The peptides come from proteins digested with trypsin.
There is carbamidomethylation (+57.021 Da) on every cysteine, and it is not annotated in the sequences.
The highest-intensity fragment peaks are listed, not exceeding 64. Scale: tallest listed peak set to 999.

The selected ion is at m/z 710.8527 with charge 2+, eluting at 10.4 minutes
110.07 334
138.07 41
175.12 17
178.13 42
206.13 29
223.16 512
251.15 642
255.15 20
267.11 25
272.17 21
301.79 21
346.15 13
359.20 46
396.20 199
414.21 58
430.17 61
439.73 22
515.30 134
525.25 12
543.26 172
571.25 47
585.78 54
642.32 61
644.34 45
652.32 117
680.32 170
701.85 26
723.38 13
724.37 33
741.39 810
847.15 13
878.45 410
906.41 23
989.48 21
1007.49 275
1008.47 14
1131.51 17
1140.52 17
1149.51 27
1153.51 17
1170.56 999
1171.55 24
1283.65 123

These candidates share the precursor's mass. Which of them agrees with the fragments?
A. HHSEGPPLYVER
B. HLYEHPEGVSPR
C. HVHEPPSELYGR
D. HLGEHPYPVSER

Answer: B, HLYEHPEGVSPR. Tally of matched b and y ions: 3 for A, 17 for B, 4 for C and 6 for D.

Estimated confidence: 99%
Interpreted peaks: y1 (175.12) | y2 (272.17) | y3 (359.20) | y5 (515.30) | y6 (644.34) | y7 (741.39) | y8 (878.45) | y8(2+) (439.73) | y9 (1007.49) | y10 (1170.56) | y10(2+) (585.78) | y11(2+) (642.32) | b2 (251.15) | b3 (414.21) | b4 (543.26) | b5 (680.32) | b7 (906.41) | y2-NH3 (255.15) | y7-H2O (723.38) | y7-NH3 (724.37) | y9-H2O (989.48) | b3-H2O (396.20) | b4-H2O (525.25) | a2 (223.16) | a5 (652.32) | prec-H2O(2+) (701.85) | int. EH (267.11) | int. YEH (430.17) | immonium H (110.07)